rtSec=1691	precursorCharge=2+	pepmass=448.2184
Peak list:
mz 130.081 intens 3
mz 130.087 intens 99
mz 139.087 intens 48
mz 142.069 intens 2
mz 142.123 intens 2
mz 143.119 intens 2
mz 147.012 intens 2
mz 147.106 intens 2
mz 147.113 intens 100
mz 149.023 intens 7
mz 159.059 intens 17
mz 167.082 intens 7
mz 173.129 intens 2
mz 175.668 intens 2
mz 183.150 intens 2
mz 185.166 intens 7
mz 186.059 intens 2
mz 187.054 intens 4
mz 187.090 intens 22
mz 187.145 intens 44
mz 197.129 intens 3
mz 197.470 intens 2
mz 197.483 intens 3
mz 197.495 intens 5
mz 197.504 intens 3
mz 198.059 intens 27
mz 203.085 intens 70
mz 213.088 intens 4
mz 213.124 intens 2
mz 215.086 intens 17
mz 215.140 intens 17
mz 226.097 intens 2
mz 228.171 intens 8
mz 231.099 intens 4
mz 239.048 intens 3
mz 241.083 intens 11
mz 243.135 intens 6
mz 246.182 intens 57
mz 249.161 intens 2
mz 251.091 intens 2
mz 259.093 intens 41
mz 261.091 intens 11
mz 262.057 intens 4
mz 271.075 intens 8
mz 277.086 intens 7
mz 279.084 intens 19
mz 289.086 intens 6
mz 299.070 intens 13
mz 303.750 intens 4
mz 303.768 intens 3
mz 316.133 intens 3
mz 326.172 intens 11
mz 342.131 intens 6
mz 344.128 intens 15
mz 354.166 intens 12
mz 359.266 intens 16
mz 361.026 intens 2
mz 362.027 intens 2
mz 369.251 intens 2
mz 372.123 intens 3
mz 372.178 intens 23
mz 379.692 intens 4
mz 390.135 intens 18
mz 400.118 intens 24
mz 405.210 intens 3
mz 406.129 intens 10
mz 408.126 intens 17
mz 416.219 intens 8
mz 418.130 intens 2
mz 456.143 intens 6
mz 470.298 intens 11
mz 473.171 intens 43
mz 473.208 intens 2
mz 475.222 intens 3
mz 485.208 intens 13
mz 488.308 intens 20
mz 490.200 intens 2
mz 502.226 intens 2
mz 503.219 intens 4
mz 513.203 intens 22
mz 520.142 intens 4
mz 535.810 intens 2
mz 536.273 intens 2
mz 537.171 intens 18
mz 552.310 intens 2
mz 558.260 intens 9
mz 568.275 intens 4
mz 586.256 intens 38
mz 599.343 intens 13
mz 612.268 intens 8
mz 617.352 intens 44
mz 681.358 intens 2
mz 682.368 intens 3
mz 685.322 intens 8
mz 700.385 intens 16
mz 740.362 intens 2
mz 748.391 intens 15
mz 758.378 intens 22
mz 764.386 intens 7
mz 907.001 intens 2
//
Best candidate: M(ox)MEEIVK (prob. 75%); or MM(ox)EEIVK (prob. 25%)
Positional isomers that this scan does not fully resolve.
Observed mass: 894.422 Da
Ion assignments for the leading candidate: 130.09 y1-17; 147.11 y1; 215.09 b2-64; 228.17 y2-18; 246.18 y2; 251.09 a2; 279.08 b2; 344.13 b3-64; 354.17 internal-EEI-18; 359.27 y3; 372.12 internal-MEE-18; 372.18 internal-EEI; 390.14 internal-MEE; 408.13 b3; 416.22 precursor-64^2; 470.30 y4-18; 473.17 b4-64; 488.31 y4; 503.22 internal-MEEI; 537.17 b4; 586.26 b5-64; 599.34 y5-18; 617.35 y5; 685.32 b6-64; 748.39 y6

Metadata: The specimen is from Equus caballus. Enzymatic digestion was performed using trypsin. Data were collected on Q Exactive HF.